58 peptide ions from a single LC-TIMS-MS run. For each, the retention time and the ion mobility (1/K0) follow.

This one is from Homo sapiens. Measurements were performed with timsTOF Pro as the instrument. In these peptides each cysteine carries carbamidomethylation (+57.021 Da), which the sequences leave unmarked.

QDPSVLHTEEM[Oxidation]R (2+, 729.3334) RT 25.8 min; 1/K0 = 1.025
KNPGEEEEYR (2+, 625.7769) RT 13.5 min; 1/K0 = 0.935
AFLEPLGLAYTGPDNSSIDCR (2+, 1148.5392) RT 82.6 min; 1/K0 = 1.237
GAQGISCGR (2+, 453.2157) RT 9.1 min; 1/K0 = 0.794
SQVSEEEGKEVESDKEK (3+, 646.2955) RT 18.7 min; 1/K0 = 0.902
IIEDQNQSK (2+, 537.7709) RT 12.8 min; 1/K0 = 0.849
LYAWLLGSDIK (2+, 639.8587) RT 80.4 min; 1/K0 = 0.950
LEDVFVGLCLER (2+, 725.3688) RT 79.6 min; 1/K0 = 1.006
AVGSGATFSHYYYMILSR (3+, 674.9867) RT 74.2 min; 1/K0 = 0.877
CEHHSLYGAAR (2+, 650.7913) RT 9.0 min; 1/K0 = 0.932
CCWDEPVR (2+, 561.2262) RT 36.0 min; 1/K0 = 0.900
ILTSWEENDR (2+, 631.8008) RT 42.1 min; 1/K0 = 0.941
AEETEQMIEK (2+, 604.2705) RT 27.0 min; 1/K0 = 0.902
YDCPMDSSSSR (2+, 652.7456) RT 24.5 min; 1/K0 = 0.932
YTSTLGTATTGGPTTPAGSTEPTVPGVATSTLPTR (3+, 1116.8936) RT 67.1 min; 1/K0 = 1.315
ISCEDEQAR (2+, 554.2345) RT 15.0 min; 1/K0 = 0.866
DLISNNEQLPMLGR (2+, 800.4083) RT 72.8 min; 1/K0 = 1.040
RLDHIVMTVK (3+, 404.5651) RT 32.7 min; 1/K0 = 0.797
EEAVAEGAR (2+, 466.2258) RT 12.8 min; 1/K0 = 0.820
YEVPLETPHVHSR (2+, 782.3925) RT 37.5 min; 1/K0 = 1.077
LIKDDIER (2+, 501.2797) RT 24.6 min; 1/K0 = 0.859
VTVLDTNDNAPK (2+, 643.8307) RT 34.5 min; 1/K0 = 0.965
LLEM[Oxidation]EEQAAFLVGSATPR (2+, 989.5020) RT 71.5 min; 1/K0 = 1.177
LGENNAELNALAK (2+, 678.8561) RT 45.2 min; 1/K0 = 0.997
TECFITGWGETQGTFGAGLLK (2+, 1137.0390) RT 88.8 min; 1/K0 = 1.249
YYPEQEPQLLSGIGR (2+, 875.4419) RT 65.0 min; 1/K0 = 1.097
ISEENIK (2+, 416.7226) RT 20.1 min; 1/K0 = 0.780
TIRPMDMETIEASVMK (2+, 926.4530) RT 69.7 min; 1/K0 = 1.157
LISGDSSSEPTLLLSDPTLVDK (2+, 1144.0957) RT 80.8 min; 1/K0 = 1.274
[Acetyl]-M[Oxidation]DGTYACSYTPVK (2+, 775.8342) RT 28.4 min; 1/K0 = 0.997
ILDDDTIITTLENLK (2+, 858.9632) RT 99.5 min; 1/K0 = 1.081
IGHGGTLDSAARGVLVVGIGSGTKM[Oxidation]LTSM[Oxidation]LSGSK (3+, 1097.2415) RT 80.2 min; 1/K0 = 1.218
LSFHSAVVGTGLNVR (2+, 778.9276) RT 53.8 min; 1/K0 = 1.062
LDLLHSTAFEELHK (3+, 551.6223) RT 61.5 min; 1/K0 = 0.848
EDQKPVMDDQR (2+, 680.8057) RT 16.9 min; 1/K0 = 0.948
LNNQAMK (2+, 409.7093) RT 2.1 min; 1/K0 = 0.780
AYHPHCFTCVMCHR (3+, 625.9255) RT 27.2 min; 1/K0 = 0.880
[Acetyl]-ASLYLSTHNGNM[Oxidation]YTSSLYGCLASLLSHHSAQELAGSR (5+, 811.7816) RT 83.8 min; 1/K0 = 0.992
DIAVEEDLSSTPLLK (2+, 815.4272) RT 76.4 min; 1/K0 = 1.097
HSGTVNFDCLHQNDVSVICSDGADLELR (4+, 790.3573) RT 67.7 min; 1/K0 = 1.027
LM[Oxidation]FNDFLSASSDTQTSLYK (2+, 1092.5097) RT 79.7 min; 1/K0 = 1.236
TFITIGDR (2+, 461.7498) RT 46.6 min; 1/K0 = 0.823
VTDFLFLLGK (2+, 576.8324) RT 93.9 min; 1/K0 = 0.905
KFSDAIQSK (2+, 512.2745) RT 19.7 min; 1/K0 = 0.835
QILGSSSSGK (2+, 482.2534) RT 15.4 min; 1/K0 = 0.831
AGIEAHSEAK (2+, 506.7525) RT 0.9 min; 1/K0 = 0.852
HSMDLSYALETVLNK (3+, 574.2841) RT 80.4 min; 1/K0 = 0.872
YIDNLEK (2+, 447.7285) RT 28.2 min; 1/K0 = 0.817
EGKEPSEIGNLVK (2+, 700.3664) RT 37.7 min; 1/K0 = 1.010
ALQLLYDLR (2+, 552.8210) RT 71.7 min; 1/K0 = 0.910
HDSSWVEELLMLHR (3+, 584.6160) RT 78.3 min; 1/K0 = 0.883
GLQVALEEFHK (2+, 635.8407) RT 51.4 min; 1/K0 = 0.972
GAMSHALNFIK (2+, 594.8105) RT 45.1 min; 1/K0 = 0.970
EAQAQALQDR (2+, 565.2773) RT 19.7 min; 1/K0 = 0.899
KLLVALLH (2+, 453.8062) RT 52.1 min; 1/K0 = 0.850
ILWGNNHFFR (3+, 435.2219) RT 57.4 min; 1/K0 = 0.778
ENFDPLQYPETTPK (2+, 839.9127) RT 61.1 min; 1/K0 = 1.089
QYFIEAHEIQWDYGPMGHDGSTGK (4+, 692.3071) RT 66.8 min; 1/K0 = 0.973